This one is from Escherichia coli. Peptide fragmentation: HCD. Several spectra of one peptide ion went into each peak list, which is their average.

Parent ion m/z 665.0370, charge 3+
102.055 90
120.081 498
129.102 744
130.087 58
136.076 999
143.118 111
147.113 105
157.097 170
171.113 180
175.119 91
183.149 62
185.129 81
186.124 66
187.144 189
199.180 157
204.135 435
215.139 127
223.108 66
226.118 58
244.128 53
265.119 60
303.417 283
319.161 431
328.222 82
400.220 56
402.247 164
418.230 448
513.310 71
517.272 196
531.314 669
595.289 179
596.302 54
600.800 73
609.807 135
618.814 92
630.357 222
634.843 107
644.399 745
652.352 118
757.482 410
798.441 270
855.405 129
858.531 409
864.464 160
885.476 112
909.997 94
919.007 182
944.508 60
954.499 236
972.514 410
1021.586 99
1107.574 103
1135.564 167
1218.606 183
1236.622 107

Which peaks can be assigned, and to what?
129.102 [a2], 130.087 [y1-NH3], 136.076 [imm. Y], 143.118 [internal GL-CO], 147.113 [y1], 157.097 [b2], 171.113 [internal GL], 186.124 [y2-H2O], 187.144 [internal TL-CO], 204.135 [y2], 215.139 [internal TL], 226.118 [b3-H2O], 244.128 [b3], 265.119 [internal YT], 319.161 [y3], 328.222 [internal TLI], 400.220 [y4-H2O], 418.230 [y4], 513.310 [b5], 531.314 [y5], 609.807 [b12-H2O^2+], 618.814 [b12^2+], 644.399 [y6], 757.482 [y7], 798.441 [b8], 858.531 [y8], 885.476 [b9], 909.997 [y17-H2O^2+], 919.007 [y17^2+], 944.508 [a10], 954.499 [b10-H2O], 972.514 [b10], 1021.586 [y9], 1107.574 [a11], 1135.564 [b11], 1218.606 [b12-H2O], 1236.622 [b12]

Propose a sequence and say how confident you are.
1) GVSIRGLDSSYTLILVDGK: high

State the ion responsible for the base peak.
At m/z 136.076: imm. Y, corresponding to the immonium ion of tyrosine.